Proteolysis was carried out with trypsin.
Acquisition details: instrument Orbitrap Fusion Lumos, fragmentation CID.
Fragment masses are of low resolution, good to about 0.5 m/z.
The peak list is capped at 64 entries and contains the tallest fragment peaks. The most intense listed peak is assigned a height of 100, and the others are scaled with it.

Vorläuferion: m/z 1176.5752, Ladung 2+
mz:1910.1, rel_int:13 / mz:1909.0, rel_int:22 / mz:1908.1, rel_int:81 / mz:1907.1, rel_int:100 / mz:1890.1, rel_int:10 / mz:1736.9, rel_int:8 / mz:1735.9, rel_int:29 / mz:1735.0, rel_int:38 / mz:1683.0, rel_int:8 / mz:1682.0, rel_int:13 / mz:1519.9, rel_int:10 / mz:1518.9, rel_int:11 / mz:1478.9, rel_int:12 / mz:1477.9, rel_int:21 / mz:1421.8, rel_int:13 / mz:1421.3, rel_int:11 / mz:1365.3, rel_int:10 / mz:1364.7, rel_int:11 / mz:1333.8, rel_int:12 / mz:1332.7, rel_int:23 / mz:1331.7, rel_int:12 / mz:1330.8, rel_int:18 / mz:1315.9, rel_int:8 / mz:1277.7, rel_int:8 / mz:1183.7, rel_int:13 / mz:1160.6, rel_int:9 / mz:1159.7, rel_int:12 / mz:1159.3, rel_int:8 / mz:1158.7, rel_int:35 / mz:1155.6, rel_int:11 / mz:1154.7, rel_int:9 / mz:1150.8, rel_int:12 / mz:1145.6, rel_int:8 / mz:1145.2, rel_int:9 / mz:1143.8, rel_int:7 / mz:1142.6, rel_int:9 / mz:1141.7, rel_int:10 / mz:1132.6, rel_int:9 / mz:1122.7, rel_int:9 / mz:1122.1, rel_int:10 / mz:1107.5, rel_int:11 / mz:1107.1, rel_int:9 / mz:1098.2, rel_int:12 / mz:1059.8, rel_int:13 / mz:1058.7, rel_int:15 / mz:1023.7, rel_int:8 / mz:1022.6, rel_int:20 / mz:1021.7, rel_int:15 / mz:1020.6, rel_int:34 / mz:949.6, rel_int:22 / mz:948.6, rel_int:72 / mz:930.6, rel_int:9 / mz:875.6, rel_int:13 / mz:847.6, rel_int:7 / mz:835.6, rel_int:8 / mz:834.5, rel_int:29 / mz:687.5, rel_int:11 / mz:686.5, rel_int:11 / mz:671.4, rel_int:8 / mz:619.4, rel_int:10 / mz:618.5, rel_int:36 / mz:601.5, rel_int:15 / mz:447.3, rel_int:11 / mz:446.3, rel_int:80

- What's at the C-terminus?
  Lysine (K).

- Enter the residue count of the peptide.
  Length: 15 residues.

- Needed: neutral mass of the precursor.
  2351.136 Da, calculated as (m/z − 1.00728) × 2.

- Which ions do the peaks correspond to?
  618.5 is y3, 834.5 is y5, 1020.6 is y6, 1183.7 is y7, 1330.8 is y8, 1477.9 is y9, 1682.0 is y11, 1907.1 is y13, 446.3 is b2, 671.4 is b4, 875.6 is b6, 1022.6 is b7, 1332.7 is b9, 1518.9 is b10, 1735.0 is b12, 601.5 is y3-NH3, 1890.1 is y13-NH3, 1315.9 is b9-NH3, 847.6 is a6, 447.3 is b2 M+1, 619.4 is y3 M+1, 835.6 is y5 M+1, 1021.7 is y6 M+1, 1023.7 is b7 M+1, 1331.7 is y8 M+1, 1333.8 is b9 M+1, 1478.9 is y9 M+1, 1519.9 is b10 M+1, 1683.0 is y11 M+1, 1735.9 is b12 M+1, 1908.1 is y13 M+1

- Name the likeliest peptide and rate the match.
    [+229.1629]-TDPQGFFFYWTDQNK[+229.1629] (prob. 90%)

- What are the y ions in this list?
  y3, y5, y6, y7, y8, y9, y11 and y13.

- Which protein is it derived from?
  1-phosphatidylinositol 4,5-bisphosphate phosphodiesterase beta-1 (Plcb1, Q9Z1B3), residues 45 to 59.